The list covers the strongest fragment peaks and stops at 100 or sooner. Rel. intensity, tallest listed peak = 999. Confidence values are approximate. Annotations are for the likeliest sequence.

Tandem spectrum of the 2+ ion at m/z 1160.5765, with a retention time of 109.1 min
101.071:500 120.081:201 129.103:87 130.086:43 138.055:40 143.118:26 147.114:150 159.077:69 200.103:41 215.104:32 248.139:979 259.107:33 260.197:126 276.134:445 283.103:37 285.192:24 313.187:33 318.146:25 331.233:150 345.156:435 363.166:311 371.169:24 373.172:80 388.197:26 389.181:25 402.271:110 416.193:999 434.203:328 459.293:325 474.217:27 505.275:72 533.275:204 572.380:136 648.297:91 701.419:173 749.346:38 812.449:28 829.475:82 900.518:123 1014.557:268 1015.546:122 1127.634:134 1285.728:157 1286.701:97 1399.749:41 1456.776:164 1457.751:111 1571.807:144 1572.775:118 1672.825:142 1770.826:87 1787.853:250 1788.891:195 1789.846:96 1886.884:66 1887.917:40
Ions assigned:
101.071  a1
120.081  F immonium
129.103  y1-H2O
130.086  y1-NH3
147.114  y1
159.077  int SA
200.103  int AQ
215.104  int VD
248.139  a2
260.197  y2
276.134  b2
313.187  int LGAA
331.233  y3
345.156  b3-H2O
363.166  b3
373.172  int SAVD
402.271  y4
416.193  b4-H2O
434.203  b4
459.293  y5
505.275  a5
533.275  b5
572.380  y6
648.297  b6
701.419  y7
749.346  b7
812.449  y8-NH3
829.475  y8
900.518  y9
1014.557  y10
1127.634  y11
1285.728  y13
1399.749  y14
1456.776  y15
1571.807  y16
1672.825  y17
1770.826  y18-NH3
1787.853  y18
Call: [Carbamidomethyl]-AFSAVDTDGNGTINAQELGAALK
Conf.: 0.70
Other contenders: none found

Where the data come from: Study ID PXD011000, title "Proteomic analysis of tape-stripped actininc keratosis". In terms of species, the sample is from Homo sapiens. Recorded for this sample: material: skin stratum corneum (tape strip); clinical group: normal skin. The enzyme used for digestion was trypsin. Fragmentation by HCD; spectra measured on Q Exactive.